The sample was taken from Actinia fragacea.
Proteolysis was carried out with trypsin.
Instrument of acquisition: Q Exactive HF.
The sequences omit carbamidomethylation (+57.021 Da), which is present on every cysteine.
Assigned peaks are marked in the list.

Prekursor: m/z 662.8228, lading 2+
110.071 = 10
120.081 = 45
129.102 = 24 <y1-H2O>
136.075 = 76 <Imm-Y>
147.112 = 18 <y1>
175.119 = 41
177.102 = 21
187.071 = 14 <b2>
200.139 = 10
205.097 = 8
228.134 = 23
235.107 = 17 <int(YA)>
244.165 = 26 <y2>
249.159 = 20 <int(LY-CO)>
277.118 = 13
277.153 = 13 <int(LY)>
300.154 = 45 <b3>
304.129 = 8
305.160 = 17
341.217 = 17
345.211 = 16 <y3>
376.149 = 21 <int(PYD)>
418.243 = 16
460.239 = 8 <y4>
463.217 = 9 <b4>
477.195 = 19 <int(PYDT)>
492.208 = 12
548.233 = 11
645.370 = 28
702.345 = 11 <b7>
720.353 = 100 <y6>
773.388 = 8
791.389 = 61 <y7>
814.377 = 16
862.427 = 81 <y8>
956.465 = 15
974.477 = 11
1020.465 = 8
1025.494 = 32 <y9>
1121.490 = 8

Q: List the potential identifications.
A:
1) ADLYAAPYDTPK - 0.99

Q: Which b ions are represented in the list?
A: b2, b3, b4 and b7.

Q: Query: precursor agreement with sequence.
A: Computed m/z 662.8246, giving -2.7 ppm error.

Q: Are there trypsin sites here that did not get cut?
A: No, none.

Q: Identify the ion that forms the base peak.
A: m/z 720.353 corresponds to y6, i.e. the last 6 residues (PYDTPK), charge 1+.